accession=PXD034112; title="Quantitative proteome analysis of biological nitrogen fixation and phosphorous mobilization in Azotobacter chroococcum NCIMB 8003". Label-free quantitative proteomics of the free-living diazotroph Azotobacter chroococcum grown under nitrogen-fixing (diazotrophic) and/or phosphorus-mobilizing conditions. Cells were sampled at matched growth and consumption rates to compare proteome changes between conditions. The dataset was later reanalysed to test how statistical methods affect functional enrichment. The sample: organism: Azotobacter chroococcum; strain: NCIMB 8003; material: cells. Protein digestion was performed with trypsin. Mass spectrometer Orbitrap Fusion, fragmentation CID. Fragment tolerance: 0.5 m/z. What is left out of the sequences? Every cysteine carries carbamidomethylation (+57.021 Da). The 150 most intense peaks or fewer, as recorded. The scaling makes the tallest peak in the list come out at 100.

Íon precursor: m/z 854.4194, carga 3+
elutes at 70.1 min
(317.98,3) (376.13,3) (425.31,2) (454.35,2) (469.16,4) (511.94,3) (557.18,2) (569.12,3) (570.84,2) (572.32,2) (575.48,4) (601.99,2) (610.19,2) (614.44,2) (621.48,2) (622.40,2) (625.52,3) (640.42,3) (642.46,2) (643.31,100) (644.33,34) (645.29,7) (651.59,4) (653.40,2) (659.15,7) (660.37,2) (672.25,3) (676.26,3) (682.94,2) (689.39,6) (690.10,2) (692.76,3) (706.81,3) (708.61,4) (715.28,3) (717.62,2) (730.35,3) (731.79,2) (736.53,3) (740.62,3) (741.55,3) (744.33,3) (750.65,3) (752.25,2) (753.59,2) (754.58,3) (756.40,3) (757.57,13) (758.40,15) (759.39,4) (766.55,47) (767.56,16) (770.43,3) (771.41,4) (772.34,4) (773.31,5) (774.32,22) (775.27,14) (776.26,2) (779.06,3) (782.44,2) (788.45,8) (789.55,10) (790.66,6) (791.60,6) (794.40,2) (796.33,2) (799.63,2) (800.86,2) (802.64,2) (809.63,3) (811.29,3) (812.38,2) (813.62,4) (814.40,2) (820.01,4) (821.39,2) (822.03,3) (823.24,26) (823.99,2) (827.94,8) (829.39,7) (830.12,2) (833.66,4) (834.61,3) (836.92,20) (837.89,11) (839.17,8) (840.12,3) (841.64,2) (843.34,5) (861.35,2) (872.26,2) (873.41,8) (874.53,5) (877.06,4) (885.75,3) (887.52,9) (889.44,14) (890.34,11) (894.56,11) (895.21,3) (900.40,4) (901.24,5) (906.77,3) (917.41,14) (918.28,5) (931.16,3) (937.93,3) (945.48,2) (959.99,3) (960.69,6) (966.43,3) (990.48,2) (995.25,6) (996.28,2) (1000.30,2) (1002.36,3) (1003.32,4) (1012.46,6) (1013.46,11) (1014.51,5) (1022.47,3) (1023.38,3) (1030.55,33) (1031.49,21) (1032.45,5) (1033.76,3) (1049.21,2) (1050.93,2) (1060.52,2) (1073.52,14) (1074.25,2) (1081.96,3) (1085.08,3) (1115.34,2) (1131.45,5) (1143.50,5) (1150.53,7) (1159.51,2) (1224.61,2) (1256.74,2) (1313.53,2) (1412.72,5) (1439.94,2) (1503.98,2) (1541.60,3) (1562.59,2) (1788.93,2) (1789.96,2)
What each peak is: y6 at 643.31, y7 +M at 774.32, y8 +V at 873.41, y12 2+ at 653.40, y14 2+ +PE at 766.55, y15 2+ +L at 823.24, y16 2+ +E at 887.52, y19 2+ +GNV at 1022.47, b7 at 689.39, b8 +V at 788.45, b9 +E at 917.41, b10 +L at 1030.55, b13 +PEG at 1313.53, b14 +V at 1412.72, b17 2+ +EM[Oxidation]V at 894.56, y7-H2O at 756.40, y14-H2O 2+ at 757.57, b7-NH3 at 672.25, b9-NH3 at 900.40, b10-H2O at 1012.46, a9 at 889.44, b10-NH3 or y19-H2O 2+ at 1013.46, y6 isotope at 644.33, y7 isotope at 775.27, y8 isotope at 874.53, b9 isotope at 918.28, b10 isotope at 1031.49
Likeliest peptide: TTDVTGNVELPEGVEM[Oxidation]VMPGDNIK (low, 55%); else TTDVTGNVELPEGVEMVM[Oxidation]PGDNIK (low, 45%)
The site of the modification is ambiguous.
Neutral mass: 2560.236 Da